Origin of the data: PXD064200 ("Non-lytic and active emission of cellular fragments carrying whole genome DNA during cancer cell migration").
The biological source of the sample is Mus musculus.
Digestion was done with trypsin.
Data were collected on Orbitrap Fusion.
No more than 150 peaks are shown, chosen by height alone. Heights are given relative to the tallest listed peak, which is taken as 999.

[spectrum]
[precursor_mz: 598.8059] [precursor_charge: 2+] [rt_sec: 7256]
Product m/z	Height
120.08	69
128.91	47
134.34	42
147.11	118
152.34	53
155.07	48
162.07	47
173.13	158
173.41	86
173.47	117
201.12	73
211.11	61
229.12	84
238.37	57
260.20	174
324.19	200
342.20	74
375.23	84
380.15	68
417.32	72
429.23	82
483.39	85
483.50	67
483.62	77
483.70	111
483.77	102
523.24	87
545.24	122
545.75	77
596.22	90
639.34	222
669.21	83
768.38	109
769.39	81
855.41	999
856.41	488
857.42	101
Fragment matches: 855.41 y7; 856.41 y7 M+1; 639.34 y5; 324.19 b3-H2O; 260.20 y2; 147.11 y1; 768.38 y6; 229.12 b2; 375.23 y3; 429.23 b4; 342.20 b3; 201.12 a2; 380.15 internal-TYD; 211.11 b2-H2O
Ranked matches:
* (fo)-LSISETYDLK (likely)
* LS(fo)ISETYDLK (long shot)
Localization is not certain.
Precursor neutral mass: 1195.597 Da